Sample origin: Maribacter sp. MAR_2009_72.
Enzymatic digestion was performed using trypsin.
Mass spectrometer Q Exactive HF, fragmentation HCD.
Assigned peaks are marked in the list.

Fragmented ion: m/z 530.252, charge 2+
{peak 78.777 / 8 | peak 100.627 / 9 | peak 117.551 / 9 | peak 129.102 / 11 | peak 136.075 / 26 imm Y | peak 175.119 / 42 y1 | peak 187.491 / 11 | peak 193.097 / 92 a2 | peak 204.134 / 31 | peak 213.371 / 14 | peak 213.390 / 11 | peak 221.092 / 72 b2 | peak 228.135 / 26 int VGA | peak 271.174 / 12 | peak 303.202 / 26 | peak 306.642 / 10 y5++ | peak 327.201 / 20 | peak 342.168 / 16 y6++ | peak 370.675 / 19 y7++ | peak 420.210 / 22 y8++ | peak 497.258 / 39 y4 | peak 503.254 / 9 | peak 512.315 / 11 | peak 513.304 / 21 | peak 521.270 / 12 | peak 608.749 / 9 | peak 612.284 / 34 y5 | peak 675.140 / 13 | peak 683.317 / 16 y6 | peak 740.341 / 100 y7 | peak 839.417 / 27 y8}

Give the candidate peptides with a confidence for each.
GYVGADGQHR
P(correct): 0.99

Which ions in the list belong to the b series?
b2.